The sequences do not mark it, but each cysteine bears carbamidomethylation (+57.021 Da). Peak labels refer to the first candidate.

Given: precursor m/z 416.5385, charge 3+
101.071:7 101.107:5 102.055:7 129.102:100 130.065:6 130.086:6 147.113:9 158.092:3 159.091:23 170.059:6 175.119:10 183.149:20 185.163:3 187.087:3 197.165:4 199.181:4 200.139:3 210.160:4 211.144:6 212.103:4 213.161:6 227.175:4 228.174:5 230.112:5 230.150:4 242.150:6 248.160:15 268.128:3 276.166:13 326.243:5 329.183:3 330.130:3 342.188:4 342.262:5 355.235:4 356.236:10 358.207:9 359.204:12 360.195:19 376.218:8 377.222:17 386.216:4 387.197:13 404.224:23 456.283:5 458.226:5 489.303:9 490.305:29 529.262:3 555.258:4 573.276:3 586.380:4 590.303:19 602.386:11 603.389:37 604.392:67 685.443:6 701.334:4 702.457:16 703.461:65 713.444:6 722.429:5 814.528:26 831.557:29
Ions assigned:
175.119: y1
276.166: y2
404.224: y3
590.303: y4
200.139: b2
329.183: b3
458.226: b4
529.262: b5
158.092: y1-NH3
386.216: y3-H2O
387.197: y3-NH3
573.276: y4-NH3
701.334: y5-H2O
101.071: imm. Q
101.107: imm. K
102.055: imm. E
159.091: imm. W
Putative peptide: AKEEAEWQTR [confident, 99%]
PTMs: none; Share of listed intensity explained: 19%; Backbone bonds with an ion: 8 of 9

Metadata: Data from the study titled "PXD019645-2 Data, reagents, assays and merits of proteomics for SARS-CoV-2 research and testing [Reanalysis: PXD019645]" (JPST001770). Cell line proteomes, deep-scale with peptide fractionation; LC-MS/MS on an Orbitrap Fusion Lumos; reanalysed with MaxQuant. The peptides result from digestion with trypsin. The mass spectrometer used for acquisition was Orbitrap Fusion Lumos.